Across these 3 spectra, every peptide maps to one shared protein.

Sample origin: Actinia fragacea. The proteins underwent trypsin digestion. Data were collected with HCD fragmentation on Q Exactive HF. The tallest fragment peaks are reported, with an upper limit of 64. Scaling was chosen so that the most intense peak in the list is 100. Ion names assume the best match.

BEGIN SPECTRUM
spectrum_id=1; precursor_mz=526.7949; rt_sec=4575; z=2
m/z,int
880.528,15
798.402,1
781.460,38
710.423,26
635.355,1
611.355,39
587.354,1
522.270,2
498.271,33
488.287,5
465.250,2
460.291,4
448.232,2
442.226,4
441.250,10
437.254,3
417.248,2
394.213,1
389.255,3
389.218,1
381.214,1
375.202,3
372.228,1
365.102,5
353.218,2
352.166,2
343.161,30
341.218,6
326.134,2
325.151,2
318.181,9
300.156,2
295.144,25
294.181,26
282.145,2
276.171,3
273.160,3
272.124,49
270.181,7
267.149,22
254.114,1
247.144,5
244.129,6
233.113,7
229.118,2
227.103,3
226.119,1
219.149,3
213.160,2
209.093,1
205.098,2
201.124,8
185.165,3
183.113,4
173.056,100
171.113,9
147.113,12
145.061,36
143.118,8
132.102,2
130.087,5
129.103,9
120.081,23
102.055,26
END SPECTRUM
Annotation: y1 = 147.113, y2 = 294.181, y3 = 441.250, y4 = 498.271, y5 = 611.355, y6 = 710.423, y7 = 781.460, y8 = 880.528, b1 = 173.056, b2 = 272.124, b3 = 343.161, b4 = 442.226, y1-H2O = 129.103, y1-NH3 = 130.087, y2-H2O = 276.171, b2-H2O = 254.114, b3-H2O = 325.151, a1 = 145.061, a2 = 244.129, int VA-CO = 143.118, int VA = 171.113, int VI-CO = 185.165, int GF = 205.098, int VI = 213.160, int FF-CO = 267.149, int VAV = 270.181, int FF = 295.144, int IGF = 318.181, int AVIG = 341.218, int GFF = 352.166, int VIGF = 417.248, int IGFF = 465.250, E immonium = 102.055, F immonium = 120.081
Possible identities:
1. (carb)-EVAVIGFFK, probability 0.90

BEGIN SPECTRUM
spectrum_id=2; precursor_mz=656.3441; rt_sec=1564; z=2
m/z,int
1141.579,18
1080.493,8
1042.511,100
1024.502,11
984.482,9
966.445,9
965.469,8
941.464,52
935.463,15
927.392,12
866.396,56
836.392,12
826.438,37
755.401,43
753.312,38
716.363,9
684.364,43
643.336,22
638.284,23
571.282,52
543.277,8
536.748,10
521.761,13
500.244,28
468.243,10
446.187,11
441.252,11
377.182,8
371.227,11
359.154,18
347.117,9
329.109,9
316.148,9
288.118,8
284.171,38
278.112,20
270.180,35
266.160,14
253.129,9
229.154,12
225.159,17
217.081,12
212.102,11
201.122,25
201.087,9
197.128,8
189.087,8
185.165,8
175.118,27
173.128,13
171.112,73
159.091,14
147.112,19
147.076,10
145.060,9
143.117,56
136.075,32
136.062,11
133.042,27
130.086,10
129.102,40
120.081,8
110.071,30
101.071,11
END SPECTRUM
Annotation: y1 = 147.112, y2 = 284.171, y4 = 500.244, y5 = 571.282, y6 = 684.364, y7 = 755.401, y8 = 826.438, y9 = 941.464, y10 = 1042.511, y10^2+ = 521.761, y11 = 1141.579, b2 = 171.112, b3 = 270.180, b4 = 371.227, y1-H2O = 129.102, y1-NH3 = 130.086, y2-H2O = 266.160, y10-H2O = 1024.502, b5-H2O = 468.243, a2 = 143.117, int VT-CO = 173.128, int TD-CO = 189.087, int VT = 201.122, int TD = 217.081, int TDA = 288.118, int VTD = 316.148, int TDAA = 359.154, H immonium = 110.071
Possible identities:
1. GLVTDAAIASEHK, probability 0.99

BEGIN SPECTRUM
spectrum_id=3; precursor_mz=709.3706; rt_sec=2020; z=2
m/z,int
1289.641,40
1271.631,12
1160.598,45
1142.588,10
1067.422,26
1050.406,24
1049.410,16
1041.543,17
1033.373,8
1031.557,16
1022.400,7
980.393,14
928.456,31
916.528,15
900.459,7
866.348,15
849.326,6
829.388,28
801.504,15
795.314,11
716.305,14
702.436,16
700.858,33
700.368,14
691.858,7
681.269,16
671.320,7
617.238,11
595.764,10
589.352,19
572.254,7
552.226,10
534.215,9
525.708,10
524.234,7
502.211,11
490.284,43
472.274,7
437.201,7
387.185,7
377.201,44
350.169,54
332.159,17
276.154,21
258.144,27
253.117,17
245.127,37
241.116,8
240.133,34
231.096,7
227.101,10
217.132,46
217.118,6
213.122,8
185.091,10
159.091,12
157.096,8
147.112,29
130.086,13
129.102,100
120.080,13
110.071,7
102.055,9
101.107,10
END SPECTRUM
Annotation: y1 = 147.112, y2 = 276.154, y3 = 377.201, y4 = 490.284, y5 = 589.352, y6 = 702.436, y7 = 801.504, y8 = 916.528, y9 = 1031.557, y10 = 1160.598, y11 = 1289.641, b2 = 258.144, b3 = 387.185, b4 = 502.211, b5 = 617.238, b6 = 716.305, b7 = 829.388, b8 = 928.456, b9 = 1041.543, b10 = 1142.588, b11 = 1271.631, y1-H2O = 129.102, y1-NH3 = 130.086, y4-H2O = 472.274, b2-H2O = 240.133, b2-NH3 = 241.116, a1 = 101.107, a8 = 900.459, p-H2O^2+ = 700.368, p-NH3^2+ = 700.858, int TE = 231.096, E immonium = 102.055
Possible identities:
1. KEEDDVLVLTEK, probability 0.99

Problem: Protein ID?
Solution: Protein disulfide-isomerase (LOC116295368, A0A6P8I2E5, Actinia tenebrosa).

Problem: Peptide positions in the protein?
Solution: KEEDDVLVLTEK (21-32), EVAVIGFFK (150-158), GLVTDAAIASEHK (181-193).

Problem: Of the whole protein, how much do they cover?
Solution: 7% coverage, from 34 of 517 residues.